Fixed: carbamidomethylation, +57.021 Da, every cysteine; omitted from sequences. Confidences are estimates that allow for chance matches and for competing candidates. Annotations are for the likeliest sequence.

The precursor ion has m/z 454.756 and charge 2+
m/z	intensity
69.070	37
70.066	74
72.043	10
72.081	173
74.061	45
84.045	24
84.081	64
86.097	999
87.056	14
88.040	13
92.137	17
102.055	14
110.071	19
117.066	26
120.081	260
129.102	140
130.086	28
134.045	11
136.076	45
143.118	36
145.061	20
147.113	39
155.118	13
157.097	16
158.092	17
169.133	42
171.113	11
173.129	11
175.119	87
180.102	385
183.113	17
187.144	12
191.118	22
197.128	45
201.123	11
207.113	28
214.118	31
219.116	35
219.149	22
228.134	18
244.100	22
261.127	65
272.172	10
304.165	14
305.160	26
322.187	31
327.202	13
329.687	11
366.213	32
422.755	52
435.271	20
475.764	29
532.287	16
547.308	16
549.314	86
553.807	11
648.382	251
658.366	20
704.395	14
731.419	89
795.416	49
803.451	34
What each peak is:
72.08  immonium V
86.10  immonium L/I
87.06  immonium N
120.08  immonium F
158.09  y1-NH3
175.12  y1
197.13  b2-CH4SO
214.12  internal VN
228.13  internal NI
261.13  b2
305.16  y2-NH3
322.19  y2
327.20  internal VNI
422.76  precursor-CH4SO++
435.27  y3
532.29  y4-NH3
549.31  y4
648.38  y5
731.42  y6-CH4SO
795.42  y6
Top candidate: IM[Oxidation]VNIFR
Conf.: near certain, 99%
Formula: C41H69N11O10S
Calculated monoisotopic mass: 907.4950 Da
Bond coverage: 6 of 6
Protein's organism: Acetivibrio thermocellus
Measured neutral mass: 907.497 Da
Termini: one end was not made by the enzyme

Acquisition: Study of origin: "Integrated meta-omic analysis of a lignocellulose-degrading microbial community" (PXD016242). Experimental condition: organism: SEM1b microbial consortium (Ruminiclostridium thermocellum, Coprothermobacter proteolyticus, Methanothermobacter thermautotrophicus and others); material: cells from culture; medium: spruce cellulose medium; time: 23 h. Digest: trypsin. Which instrument and fragmentation? Q Exactive and HCD.